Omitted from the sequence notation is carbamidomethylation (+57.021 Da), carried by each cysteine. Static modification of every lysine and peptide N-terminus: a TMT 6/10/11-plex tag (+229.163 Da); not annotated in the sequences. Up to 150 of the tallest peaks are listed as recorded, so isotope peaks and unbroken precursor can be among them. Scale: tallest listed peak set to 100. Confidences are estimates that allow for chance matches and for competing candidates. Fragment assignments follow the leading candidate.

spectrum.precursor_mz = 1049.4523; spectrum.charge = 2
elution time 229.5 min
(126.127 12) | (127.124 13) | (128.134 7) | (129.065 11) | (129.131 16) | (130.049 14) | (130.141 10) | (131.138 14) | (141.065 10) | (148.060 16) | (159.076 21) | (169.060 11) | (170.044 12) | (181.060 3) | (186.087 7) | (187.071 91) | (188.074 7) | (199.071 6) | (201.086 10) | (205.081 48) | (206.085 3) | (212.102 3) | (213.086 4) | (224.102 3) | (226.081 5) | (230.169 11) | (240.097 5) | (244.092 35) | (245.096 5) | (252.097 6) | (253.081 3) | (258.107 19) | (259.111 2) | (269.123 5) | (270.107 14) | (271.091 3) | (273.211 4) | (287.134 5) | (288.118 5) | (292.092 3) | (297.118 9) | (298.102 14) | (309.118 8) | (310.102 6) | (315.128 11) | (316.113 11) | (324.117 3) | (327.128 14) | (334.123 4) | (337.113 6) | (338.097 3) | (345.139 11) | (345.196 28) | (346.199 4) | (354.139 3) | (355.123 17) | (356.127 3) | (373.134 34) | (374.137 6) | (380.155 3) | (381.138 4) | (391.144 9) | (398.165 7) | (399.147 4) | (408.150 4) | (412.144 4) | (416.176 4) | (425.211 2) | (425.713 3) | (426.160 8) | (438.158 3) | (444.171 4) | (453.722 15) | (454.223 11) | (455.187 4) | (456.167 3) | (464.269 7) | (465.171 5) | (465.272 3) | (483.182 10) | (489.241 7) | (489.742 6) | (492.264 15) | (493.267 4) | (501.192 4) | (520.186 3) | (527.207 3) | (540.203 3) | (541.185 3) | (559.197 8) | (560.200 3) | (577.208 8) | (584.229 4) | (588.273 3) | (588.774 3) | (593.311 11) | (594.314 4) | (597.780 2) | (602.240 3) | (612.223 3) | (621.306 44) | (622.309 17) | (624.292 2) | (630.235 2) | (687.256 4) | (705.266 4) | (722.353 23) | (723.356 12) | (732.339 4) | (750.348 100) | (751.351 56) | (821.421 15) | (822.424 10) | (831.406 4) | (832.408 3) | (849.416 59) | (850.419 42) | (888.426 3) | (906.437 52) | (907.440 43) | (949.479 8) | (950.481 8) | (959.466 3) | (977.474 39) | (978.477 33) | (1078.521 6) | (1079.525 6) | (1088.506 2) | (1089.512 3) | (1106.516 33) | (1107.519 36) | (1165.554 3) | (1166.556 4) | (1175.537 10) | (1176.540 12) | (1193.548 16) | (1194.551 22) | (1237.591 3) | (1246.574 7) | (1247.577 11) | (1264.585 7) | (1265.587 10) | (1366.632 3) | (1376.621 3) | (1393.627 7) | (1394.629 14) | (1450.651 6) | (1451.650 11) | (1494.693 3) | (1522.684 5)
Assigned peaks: 148.060 y1, 205.081 y2, 334.123 y3, 391.144 y4, 520.186 y5, 577.208 y6, 705.266 y8, 345.196 b1, 492.264 b2, 621.306 b3, 750.348 b4, 849.416 b5, 906.437 b6, 977.474 b7, 1106.516 b8, 1193.548 b9, 1264.585 b10, 1393.627 b11, 1450.651 b12, 130.049 y1-18, 187.071 y2-18, 316.113 y3-18, 373.134 y4-18, 559.197 y6-18, 630.235 y7-18, 687.256 y8-18, 732.339 b4-18, 831.406 b5-18, 888.426 b6-18, 959.466 b7-18, 1088.506 b8-18, 1175.537 b9-18, 1246.574 b10-18, 464.269 a2, 593.311 a3, 722.353 a4, 821.421 a5, 949.479 a7, 1078.521 a8, 1165.554 a9, 129.065 internal GA, 141.065 internal SA-18, 159.076 internal SA, 186.087 internal GAG, 201.086 internal AE, 226.081 internal GEG-18, 240.097 internal GAE-18, 244.092 internal GEG, 258.107 internal GAE, 270.107 internal AES-18, 288.118 internal AES, 315.128 internal EGAG, 345.139 internal GAES, 230.169 tag ion, 126.127 reporter ion, 127.124 reporter ion, 128.134 reporter ion, 129.131 reporter ion, 130.141 reporter ion, 131.138 reporter ion, 188.074 y2-18+i, 206.085 y2+i, 245.096 internal GEG+i, 259.111 internal GAE+i, 346.199 b1+i, 374.137 y4-18+i, 465.272 a2+i, 493.267 b2+i, 560.200 y6-18+i, 594.314 a3+i, 622.309 b3+i, 723.356 a4+i, 751.351 b4+i, 822.424 a5+i, 832.408 b5-18+i, 850.419 b5+i, 907.440 b6+i, 950.481 a7+i, 978.477 b7+i, 1079.525 a8+i, 1089.512 b8-18+i, 1107.519 b8+i, 1166.556 a9+i, 1176.540 b9-18+i, 1194.551 b9+i, 1247.577 b10-18+i, 1265.587 b10+i
Leading candidate: DFEEVGAESAEGAGEGEGE
ID confidence: 0.99
Formula: C83[13C]4H129N20[15N]O39
Precursor error: +1.9 ppm
Backbone bonds with an ion: 18 of 18
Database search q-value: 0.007

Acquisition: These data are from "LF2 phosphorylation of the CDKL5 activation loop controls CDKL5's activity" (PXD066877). Derived from Chlamydomonas reinhardtii. Flagella proteins separated by SDS-PAGE, in-gel trypsin digestion, TMT 6-plex labelling, high-pH reversed-phase fractionation (8 fractions) or Fe-NTA phosphopeptide enrichment; nanoLC C18 on Q Exactive Plus or Orbitrap Fusion. The sample: method: TMT 6-plex, Q Exactive Plus. Digested with trypsin. Dissociation method: HCD.